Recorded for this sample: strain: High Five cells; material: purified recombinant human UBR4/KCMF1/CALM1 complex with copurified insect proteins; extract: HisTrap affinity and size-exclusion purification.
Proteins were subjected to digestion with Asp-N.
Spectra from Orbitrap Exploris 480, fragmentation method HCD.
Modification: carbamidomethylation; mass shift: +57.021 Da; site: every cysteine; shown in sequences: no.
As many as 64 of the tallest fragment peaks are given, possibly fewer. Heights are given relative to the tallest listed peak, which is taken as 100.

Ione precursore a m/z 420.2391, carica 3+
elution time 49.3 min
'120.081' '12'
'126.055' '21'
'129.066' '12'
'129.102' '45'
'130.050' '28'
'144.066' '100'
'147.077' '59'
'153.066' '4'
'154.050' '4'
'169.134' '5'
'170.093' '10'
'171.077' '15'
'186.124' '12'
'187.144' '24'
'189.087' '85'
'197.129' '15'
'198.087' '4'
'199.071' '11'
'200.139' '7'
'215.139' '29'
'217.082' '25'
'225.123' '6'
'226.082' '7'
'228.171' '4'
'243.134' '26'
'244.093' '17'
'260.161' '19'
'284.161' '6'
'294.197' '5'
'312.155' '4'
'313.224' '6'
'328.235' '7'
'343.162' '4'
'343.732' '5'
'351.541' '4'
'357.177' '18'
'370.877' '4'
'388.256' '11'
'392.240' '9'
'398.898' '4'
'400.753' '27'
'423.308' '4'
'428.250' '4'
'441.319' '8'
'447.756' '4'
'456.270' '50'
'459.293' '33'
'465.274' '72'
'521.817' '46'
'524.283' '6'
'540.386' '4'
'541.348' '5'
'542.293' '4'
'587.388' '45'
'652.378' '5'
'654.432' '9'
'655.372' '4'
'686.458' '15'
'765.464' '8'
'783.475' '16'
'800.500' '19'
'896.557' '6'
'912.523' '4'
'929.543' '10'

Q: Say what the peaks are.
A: 147.077 -> y1 +Q | 260.161 -> y2 +I | 388.256 -> y3 +K | 459.293 -> y4 +A | 587.388 -> y5 +K | 294.197 -> y5++ | 686.458 -> y6 +V | 343.732 -> y6++ | 800.500 -> y7 +N | 400.753 -> y7++ | 929.543 -> y8 +E | 465.274 -> y8++ | 521.817 -> y9++ +I | 217.082 -> b2 +DT | 129.066 -> y1-H2O | 130.050 -> y1-NH3 | 243.134 -> y2-NH3 | 783.475 -> y7-NH3 | 392.240 -> y7-NH3++ | 912.523 -> y8-NH3 | 456.270 -> y8-H2O++ | 199.071 -> b2-H2O | 312.155 -> b3-H2O | 189.087 -> a2 | 187.144 -> int TI-CO | 197.129 -> int TI-H2O | 200.139 -> int KA | 215.139 -> int TI | 226.082 -> int EN-H2O | 228.171 -> int VK | 244.093 -> int EN | 313.224 -> int AKI | 328.235 -> int KAK | 343.162 -> int ENV | 357.177 -> int IEN | 441.319 -> int KAKI

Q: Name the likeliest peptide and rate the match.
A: DTIENVKAKIQ (0.99)

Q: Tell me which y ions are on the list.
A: y1, y2, y3, y4, y5, y6, y7, y8 and y9.

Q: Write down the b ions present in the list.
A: b2.